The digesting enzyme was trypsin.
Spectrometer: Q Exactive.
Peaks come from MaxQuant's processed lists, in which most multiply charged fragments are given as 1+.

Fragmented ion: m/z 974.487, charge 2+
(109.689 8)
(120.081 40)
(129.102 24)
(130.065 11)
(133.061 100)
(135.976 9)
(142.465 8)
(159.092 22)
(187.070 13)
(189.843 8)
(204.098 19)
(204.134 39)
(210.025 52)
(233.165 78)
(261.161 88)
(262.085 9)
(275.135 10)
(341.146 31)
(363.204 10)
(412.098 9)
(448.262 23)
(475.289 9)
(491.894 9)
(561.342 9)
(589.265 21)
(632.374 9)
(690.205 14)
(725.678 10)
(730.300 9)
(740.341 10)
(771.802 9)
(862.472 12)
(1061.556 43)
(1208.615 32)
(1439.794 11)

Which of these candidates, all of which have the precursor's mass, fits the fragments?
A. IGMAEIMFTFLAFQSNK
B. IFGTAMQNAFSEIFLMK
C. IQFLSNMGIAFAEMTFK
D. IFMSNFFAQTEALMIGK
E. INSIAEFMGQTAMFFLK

Candidate D, IFMSNFFAQTEALMIGK.

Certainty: very high, 99%
Identified fragments: 261.161 is b2 | 233.165 is a2 | 1061.556 is y10 | 120.081 is imm. F | 204.134 is y2 | 1208.615 is y11 | 129.102 is y1-H2O | 448.262 is y4 | 862.472 is y8 | 740.341 is b6 | 561.342 is y5 | 632.374 is y6